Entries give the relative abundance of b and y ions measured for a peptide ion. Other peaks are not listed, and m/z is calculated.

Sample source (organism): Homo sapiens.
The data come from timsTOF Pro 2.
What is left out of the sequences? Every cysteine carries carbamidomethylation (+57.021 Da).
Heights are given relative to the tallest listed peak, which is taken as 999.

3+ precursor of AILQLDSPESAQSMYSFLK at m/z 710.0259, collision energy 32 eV
1471.710:240 b14
1340.669:384 b13
1161.561:439 y10
1074.529:148 y9
1003.492:153 y8
967.509:402 b9
875.433:393 y7
788.401:745 y6
741.414:97 b7
694.332:652 y12(2+)
657.361:527 y5
654.382:407 b6
539.355:458 b5
537.768:999 y9(2+)
494.297:527 y4
426.271:412 b4
407.265:240 y3
394.704:856 y6(2+)

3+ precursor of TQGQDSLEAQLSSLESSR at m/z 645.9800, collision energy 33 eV
1206.596:68 y11
1171.559:95 b11
1077.553:129 y10
1058.475:156 b10
1006.516:77 y9
930.416:39 b9
878.458:192 y8
859.379:258 b8
765.374:999 y7
730.337:249 b7
678.342:719 y6
617.253:283 b6
603.802:387 y11(2+)
591.310:27 y5
530.221:378 b5
478.226:233 y4
383.190:278 y7(2+)
262.151:276 y2

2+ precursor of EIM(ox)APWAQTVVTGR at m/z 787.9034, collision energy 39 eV
1332.673:159 y12
1242.619:109 b11
1185.637:395 y11
1114.600:999 y10
1017.548:250 y9
943.434:121 b8
831.468:380 y8
815.376:342 b7
760.431:616 y7
744.339:262 b6
632.373:130 y6
558.259:348 b5
531.325:195 y5
461.206:448 b4
432.257:410 y4
390.169:739 b3
333.188:457 y3
243.134:660 b2
232.140:310 y2

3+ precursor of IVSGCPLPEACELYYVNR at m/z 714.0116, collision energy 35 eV
1413.647:193 y11
1316.594:300 y10
1313.586:276 b12
1187.551:327 y9
1184.544:100 b11
1116.514:344 y8
1024.513:269 b10
956.484:320 y7
953.476:355 b9
892.411:568 y14(2+)
827.441:706 y6
812.395:286 y13(2+)
727.381:999 b7
714.357:937 y5
707.327:496 y11(2+)
614.297:400 b6
551.294:827 y4
517.244:641 b5
388.230:444 y3
289.162:527 y2

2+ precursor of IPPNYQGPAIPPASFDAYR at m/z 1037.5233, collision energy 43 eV
1361.685:409 y13
1136.573:403 y10
1051.557:331 b10
1023.489:761 y9
938.473:502 b9
926.437:999 y8
770.383:381 b7
713.362:751 b6

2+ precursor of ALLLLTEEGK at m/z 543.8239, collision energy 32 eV
1015.603:235 y9
940.535:149 b9
902.519:371 y8
789.435:999 y7
676.351:437 y6
411.297:149 b4
298.213:224 b3